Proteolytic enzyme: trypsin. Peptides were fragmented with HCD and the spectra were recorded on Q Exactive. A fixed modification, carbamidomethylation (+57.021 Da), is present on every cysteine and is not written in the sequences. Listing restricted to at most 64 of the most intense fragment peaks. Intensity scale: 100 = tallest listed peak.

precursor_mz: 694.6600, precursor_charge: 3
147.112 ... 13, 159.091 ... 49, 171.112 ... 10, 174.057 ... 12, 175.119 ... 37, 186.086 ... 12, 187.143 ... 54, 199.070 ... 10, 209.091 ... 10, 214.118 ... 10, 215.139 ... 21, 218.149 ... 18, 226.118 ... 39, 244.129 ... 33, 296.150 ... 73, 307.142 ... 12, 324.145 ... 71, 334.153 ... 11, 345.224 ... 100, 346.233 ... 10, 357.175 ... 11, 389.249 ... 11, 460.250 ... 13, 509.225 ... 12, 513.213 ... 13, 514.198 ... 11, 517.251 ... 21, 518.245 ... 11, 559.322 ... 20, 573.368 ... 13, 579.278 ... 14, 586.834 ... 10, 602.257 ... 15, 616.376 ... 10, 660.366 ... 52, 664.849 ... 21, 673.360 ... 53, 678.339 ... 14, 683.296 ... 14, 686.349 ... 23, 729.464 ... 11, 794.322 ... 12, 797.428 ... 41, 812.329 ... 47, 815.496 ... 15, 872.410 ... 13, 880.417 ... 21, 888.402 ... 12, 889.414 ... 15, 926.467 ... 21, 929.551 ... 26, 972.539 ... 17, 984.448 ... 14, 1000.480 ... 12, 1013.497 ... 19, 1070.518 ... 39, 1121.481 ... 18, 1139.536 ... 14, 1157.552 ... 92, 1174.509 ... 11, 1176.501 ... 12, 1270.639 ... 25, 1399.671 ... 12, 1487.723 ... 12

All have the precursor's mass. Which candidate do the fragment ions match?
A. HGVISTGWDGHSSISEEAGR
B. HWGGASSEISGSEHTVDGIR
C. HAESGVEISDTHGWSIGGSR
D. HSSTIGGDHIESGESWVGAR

(B)
Count of matched b and y ions: 1 for A, 17 for B, 1 for C and 1 for D.

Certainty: high
Ion assignments: 345.224 [y3], 1157.552 [y11], 296.150 [a2], 324.145 [b2], 660.366 [y6], 159.091 [imm(W)], 812.329 [b8], 797.428 [y7], 1070.518 [y10], 175.119 [y1], 1270.639 [y12], 926.467 [y8], 559.322 [y5], 1013.497 [y9], 1139.536 [y11-H2O], 683.296 [b7], 579.278 [y11++], 460.250 [y4], 509.225 [b5], 1399.671 [y13], 186.086 [internal GGA], 794.322 [b8-H2O], 171.112 [internal GI]